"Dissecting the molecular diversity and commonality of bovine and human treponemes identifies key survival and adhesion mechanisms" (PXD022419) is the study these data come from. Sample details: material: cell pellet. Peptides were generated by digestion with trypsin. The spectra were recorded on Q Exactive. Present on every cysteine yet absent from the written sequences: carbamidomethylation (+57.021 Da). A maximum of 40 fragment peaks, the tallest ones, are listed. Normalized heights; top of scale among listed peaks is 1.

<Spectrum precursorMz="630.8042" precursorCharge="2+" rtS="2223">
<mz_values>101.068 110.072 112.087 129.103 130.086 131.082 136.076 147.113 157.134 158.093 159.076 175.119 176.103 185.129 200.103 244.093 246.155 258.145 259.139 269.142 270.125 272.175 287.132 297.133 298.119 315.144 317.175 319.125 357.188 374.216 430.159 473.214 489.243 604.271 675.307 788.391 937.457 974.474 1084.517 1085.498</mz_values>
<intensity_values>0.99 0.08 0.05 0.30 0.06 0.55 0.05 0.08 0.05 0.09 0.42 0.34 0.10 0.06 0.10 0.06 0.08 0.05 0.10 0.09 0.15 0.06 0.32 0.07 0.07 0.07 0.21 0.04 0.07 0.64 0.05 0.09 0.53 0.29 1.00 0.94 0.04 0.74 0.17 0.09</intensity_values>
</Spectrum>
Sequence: SAQWLADDQAR [99%]
Elemental formula: C53H81N17O19; Precursor mass error: +3.5 ppm; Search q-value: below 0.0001; From protein: SCP domain-containing protein (HMPREF9195_00372, A0AA87NRP1); Protein positions: 115-125; Neutral mass: 1259.594 Da
Ions assigned: 175.12 y1, 246.16 y2, 374.22 y3, 489.24 y4, 604.27 y5, 675.31 y6, 788.39 y7, 974.47 y8, 159.08 b2, 287.13 b3, 473.21 b4, 158.09 y1-NH3, 357.19 y3-NH3, 1084.52 y9-H2O, 1085.50 y9-NH3, 131.08 a2, 259.14 a3, 157.13 int LA-CO, 185.13 int LA, 200.10 int AQ, 244.09 int DQ, 315.14 int QW, 430.16 int ADDQ, 112.09 imm R-NH3